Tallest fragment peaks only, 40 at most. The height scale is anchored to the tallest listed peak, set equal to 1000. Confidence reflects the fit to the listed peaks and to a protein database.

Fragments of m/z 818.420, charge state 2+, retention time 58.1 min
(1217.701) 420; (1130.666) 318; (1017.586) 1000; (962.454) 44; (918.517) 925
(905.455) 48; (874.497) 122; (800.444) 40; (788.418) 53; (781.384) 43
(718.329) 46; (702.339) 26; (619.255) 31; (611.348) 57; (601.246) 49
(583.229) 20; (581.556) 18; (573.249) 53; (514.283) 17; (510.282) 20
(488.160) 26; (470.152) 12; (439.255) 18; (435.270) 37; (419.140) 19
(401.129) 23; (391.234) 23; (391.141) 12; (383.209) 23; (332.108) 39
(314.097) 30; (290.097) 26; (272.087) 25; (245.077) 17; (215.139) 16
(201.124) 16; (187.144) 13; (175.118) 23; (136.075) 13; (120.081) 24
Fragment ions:
175.12  y1 +R
435.27  y3 +FL
918.52  y7
1017.59  y8 +V
1130.67  y9 +L
1217.70  y10 +S
290.10  b3 +SSD
419.14  b4 +E
619.26  b6 +SL
718.33  b7 +V
800.44  y6-NH3
272.09  b3-H2O
401.13  b4-H2O
488.16  b5-H2O
601.25  b6-H2O
201.12  SL internal
245.08  DE internal
314.10  SDE-H2O internal
332.11  SDE internal
383.21  PWV internal
120.08  imm(F)
Proposed peptide: SSDESLVTPWVFLR (0.99)
PTMs: none; Elemental formula: C75H114N18O23; Calculated monoisotopic mass: 1634.8304 Da; Matched intensity: 83%; Backbone bonds with an ion: 7 of 13; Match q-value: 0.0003; Protein match: P-type Ca(2+) transporter (PPAR00522_LOCUS7380, A0A7S0UWQ2)

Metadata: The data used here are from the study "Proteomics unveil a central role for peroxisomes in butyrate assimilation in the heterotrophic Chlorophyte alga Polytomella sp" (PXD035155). Sample from Polytomella sp. SAG 198.80. The sample: strain: SAG 198.80; material: cells; medium: HBP medium with butyrate (1 gC/L); time: exponential growth phase. Protein digestion was performed with trypsin. The instrument in this experiment was Q Exactive HF.